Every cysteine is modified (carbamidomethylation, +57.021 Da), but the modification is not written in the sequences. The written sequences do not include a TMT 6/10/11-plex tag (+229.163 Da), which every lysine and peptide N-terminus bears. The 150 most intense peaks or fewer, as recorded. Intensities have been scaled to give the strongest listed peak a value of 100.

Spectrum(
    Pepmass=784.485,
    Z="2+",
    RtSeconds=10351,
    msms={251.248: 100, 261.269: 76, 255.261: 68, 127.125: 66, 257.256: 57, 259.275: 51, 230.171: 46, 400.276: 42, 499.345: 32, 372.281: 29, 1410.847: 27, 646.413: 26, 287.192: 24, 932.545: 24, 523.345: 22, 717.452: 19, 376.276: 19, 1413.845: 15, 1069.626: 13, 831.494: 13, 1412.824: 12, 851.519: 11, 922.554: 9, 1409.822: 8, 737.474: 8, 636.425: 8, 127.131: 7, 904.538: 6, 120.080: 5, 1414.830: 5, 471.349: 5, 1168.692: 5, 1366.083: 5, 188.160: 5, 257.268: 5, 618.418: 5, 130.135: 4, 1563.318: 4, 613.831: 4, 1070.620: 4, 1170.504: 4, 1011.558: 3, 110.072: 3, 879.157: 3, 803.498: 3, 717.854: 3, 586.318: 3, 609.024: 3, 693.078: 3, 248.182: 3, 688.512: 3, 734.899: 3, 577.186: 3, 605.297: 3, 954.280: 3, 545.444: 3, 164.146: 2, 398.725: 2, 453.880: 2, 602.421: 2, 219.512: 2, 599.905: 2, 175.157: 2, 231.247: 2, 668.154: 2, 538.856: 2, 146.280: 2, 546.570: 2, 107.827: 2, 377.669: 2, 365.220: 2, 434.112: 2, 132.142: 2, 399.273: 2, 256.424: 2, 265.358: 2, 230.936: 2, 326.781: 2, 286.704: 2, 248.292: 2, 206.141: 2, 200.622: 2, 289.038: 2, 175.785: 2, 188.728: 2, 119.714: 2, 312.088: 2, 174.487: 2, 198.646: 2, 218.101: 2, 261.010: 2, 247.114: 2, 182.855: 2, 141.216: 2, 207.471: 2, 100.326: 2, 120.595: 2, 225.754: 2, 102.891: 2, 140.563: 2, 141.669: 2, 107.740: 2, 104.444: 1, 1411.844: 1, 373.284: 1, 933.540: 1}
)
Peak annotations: 376.276 = y1 | 523.345 = y2 | 636.425 = y3 | 737.474 = y4 | 851.519 = y5 | 922.554 = y6 | 1069.626 = y7 | 1168.692 = y8 | 287.192 = b1 | 400.276 = b2 | 499.345 = b3 | 646.413 = b4 | 717.452 = b5 | 831.494 = b6 | 932.545 = b7 | 618.418 = y3-H2O | 904.538 = y6-H2O | 372.281 = a2 | 471.349 = a3 | 803.498 = a6 | 120.080 = immonium F | 230.171 = whole tag | 127.125 = reporter | 127.131 = reporter | 130.135 = reporter | 373.284 = a2 13C | 933.540 = b7 13C | 1070.620 = y7 13C
Match: GIVFANTLFK 0.99
Formula: C70[13C]8H124N14[15N]2O17; Monoisotopic mass: 1566.9539 Da; Cleavages seen: 9 of 9

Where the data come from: The sample was sourced from Mytilus galloprovincialis. Experimental condition: run type: fraction series; material: gills; mixed conditions: control, solvent control (acetone) and TDCPP 10 µg/L at 7 and 28 days; extract: high pH reversed-phase peptide fraction; fraction: fraction 8. The digesting enzyme was trypsin. Mass spectrometer: LTQ Orbitrap Elite.